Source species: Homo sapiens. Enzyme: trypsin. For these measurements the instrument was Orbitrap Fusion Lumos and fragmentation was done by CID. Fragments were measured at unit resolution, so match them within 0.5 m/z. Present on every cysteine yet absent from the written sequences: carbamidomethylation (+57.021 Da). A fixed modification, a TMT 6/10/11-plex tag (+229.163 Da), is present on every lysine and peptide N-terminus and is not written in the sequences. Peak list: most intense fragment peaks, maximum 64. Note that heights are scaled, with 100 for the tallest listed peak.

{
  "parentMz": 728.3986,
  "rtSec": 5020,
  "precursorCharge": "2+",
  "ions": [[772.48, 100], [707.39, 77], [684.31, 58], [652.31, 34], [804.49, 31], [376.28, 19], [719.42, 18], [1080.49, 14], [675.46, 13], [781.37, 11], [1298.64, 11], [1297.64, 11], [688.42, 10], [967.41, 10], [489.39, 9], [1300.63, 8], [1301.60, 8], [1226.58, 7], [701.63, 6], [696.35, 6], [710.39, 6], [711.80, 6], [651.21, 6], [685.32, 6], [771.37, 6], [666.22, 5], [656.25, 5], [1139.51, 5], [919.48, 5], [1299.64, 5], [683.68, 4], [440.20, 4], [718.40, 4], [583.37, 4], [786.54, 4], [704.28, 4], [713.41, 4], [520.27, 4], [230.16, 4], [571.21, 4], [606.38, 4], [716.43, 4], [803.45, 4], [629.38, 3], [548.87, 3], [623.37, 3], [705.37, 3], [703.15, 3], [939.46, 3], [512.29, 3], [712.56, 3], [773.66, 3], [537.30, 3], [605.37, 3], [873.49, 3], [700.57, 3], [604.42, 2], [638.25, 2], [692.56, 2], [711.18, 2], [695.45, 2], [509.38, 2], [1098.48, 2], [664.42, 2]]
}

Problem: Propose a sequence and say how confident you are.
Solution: SGYDEWIK
Probability correct: 99%

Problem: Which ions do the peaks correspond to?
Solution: 376.28 is y1 | 489.39 is y2 | 675.46 is y3 | 804.49 is y4 | 919.48 is y5 | 1139.51 is y7 | 537.30 is b3 | 652.31 is b4 | 781.37 is b5 | 967.41 is b6 | 1080.49 is b7 | 786.54 is y4-H2O | 509.38 is a3 | 939.46 is a6 | 719.42 is prec-H2O 2+

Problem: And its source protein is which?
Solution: Isoform 2 of AT-rich interactive domain-containing protein 4B (ARID4B, Q4LE39-2), residues 527 to 534.

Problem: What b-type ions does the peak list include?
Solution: b3, b4, b5, b6 and b7.

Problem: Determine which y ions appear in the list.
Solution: y1, y2, y3, y4, y5 and y7.